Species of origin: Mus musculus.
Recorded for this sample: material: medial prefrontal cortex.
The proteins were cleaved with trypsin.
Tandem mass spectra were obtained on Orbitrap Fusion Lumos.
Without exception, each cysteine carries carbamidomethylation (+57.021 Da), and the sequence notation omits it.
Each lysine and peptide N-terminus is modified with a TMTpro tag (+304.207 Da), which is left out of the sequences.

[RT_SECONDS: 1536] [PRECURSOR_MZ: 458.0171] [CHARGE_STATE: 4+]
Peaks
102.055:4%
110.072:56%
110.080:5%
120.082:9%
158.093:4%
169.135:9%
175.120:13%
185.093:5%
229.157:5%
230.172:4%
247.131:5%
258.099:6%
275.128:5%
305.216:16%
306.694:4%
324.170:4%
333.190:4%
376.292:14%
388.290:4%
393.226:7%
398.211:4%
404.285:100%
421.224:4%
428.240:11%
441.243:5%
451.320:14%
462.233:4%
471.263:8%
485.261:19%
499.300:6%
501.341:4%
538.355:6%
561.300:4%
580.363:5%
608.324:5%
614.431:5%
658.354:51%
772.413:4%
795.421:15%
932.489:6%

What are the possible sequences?
VPLPSVHHPVETGR (very strong)

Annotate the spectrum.
| m/z | ion |
|---|---|
| 102.055 | E immonium |
| 110.072 | H immonium |
| 158.093 | y1-NH3 |
| 175.120 | y1 |
| 185.093 | int(PS) |
| 247.131 | int(HH-CO) |
| 275.128 | int(HH) |
| 305.216 | whole tag |
| 324.170 | int(SVH) |
| 333.190 | y3 |
| 376.292 | a1 |
| 398.211 | y7 2+ |
| 404.285 | b1 |
| 421.224 | int(PSVH) |
| 462.233 | y4 |
| 501.341 | b2 |
| 561.300 | y5 |
| 608.324 | y11 2+ |
| 614.431 | b3 |
| 658.354 | y6 |
| 795.421 | y7 |
| 932.489 | y8 |

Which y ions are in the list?
y1, y3, y4, y5, y6, y7, y8 and y11.

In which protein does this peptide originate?
Protein EFR3 homolog B (Efr3b, Q6ZQ18), residues 405 to 418.

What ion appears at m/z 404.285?
The peak at m/z 404.285 belongs to b1, i.e. the first residue (V), charge 1+.